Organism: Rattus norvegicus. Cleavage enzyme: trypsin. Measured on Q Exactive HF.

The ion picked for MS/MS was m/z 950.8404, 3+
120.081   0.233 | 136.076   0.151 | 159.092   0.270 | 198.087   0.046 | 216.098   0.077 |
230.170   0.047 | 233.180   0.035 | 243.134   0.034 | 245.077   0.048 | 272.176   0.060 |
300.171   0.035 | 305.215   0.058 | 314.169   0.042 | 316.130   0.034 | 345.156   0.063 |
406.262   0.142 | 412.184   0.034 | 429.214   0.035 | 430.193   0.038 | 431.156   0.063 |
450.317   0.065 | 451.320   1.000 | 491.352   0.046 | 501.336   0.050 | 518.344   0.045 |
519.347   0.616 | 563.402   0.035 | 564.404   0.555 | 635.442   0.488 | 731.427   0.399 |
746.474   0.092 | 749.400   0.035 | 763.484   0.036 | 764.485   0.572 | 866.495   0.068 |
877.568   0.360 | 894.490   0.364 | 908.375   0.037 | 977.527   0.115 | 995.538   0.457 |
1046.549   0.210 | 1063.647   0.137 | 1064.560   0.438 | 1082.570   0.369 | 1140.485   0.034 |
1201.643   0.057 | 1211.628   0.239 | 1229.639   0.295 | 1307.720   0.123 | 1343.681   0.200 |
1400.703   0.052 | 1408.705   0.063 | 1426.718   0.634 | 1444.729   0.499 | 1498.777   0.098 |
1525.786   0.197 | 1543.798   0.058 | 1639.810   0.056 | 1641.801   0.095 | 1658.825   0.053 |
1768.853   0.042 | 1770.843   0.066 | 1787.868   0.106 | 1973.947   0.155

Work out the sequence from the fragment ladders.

Precursor m/z = 950.8404, charge = 3+, neutral mass = 2849.499 Da.

Beginning at water plus a proton (19.018), read the y ions from the C-terminus:
y1 451.320: +432.302 = K(+304.21)
y2 564.404: +113.084 = L/I
y3 635.442: +71.038 = A
y4 764.485: +129.043 = E
y5 877.568: +113.083 = L/I
y6 1063.647: +186.079 = W
y8 1307.720: +244.073 = tentatively D + E, or M(+15.99) + P, order unknown
MH+ - last y ion: 1542.79 = a stretch of undetermined residues

b ladder from the N-terminus, baseline proton = 1.007:
b1 406.262: +405.255 = T with the terminal +304.21
b2 519.347: +113.085 = L/I
b4 731.427: +212.080 = tentatively D + P, order unknown
b5 894.490: +163.063 = Y
b6 995.538: +101.048 = T
b7 1082.570: +87.032 = S
b8 1229.639: +147.069 = F
b9 1343.681: +114.042 = N
b10 1444.729: +101.048 = T
b11 1543.798: +99.069 = V
b12 1658.825: +115.027 = D
b13 1787.868: +129.043 = E
b14 1973.947: +186.079 = W

Reading, N- to C-terminus: (tmtpro)-TL[212.080 Da]YTSFNTVDEWLEALK(tmtpro) (unresolved stretches are given as masses). Leu and Ile weigh the same, so both are written L.

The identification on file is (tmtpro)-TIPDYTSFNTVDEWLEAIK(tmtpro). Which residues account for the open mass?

212.080 Da is PD, whose residues add up to 212.080.
The peptide's calculated mass is 2849.498 Da.

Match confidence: 99%
Peak assignments:
immonium F: 120.081
immonium Y: 136.076
immonium W: 159.092
int. NT-H2O: 198.087
int. NT: 216.098
int. LE: 243.134
int. DE: 245.077
int. WL-CO: 272.176
int. WL: 300.171
tag ion: 305.215
int. LEA: 314.169
int. EW: 316.130
b1: 406.262
int. EWL: 429.214
int. NTVD: 430.193
int. DEW: 431.156
y1: 451.320
a2: 491.352
b2-H2O: 501.336
b2: 519.347
y2: 564.404
y3: 635.442
b4: 731.427
y4-H2O: 746.474
y4: 764.485
a5: 866.495
y5: 877.568
b5: 894.490
b6-H2O: 977.527
b6: 995.538
y6: 1063.647
b7-H2O: 1064.560
b7: 1082.570
a8: 1201.643
b8-H2O: 1211.628
b8: 1229.639
y8: 1307.720
b9: 1343.681
b10-H2O: 1426.718
b10: 1444.729
b11-H2O: 1525.786
b11: 1543.798
b12-NH3: 1641.801
b12: 1658.825
b13-NH3: 1770.843
b13: 1787.868
b14: 1973.947